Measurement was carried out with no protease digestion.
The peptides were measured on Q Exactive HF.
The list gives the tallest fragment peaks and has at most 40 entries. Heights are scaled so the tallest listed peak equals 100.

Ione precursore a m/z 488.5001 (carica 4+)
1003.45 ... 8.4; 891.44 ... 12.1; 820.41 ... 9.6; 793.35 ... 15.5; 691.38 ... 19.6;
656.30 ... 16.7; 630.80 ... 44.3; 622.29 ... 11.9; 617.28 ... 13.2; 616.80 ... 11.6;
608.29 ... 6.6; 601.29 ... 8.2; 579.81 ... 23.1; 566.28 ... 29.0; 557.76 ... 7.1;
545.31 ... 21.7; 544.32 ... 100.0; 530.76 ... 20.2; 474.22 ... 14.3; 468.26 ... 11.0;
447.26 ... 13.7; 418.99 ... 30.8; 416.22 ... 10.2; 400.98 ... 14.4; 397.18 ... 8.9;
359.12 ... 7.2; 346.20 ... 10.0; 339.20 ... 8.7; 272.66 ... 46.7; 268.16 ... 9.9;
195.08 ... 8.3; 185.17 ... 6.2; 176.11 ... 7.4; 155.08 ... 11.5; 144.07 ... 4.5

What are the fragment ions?
y4 447.26
y5 544.32
y5++ 272.66
y6 691.38
y6++ 346.20
y7 820.41
y11++ 579.81
y17+++ 608.29
b6 656.30
b7 793.35
b7++ 397.18
b9++ 474.22
b10++ 530.76
b11++ 566.28
b12++ 630.80
b11-NH3++ 557.76
b12-NH3++ 622.29
internal PG 155.08
internal PGI 268.16
internal PGIA 339.20

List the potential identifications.
KESSSHHPGIAEFPSRGK [firm, 99%]

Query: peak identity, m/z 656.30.
mz=656.30; ion=b6; description=the first 6 residues (KESSSH), charge 1+

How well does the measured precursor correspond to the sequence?
Calculated m/z 488.5000 implies an error of +0.3 ppm.

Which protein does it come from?
Fibrinogen alpha chain (FGA, P02671), residues 558 to 575.

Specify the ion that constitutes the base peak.
Ion: y5. m/z: 544.32. Corresponds to the last 5 residues (PSRGK), charge 1+.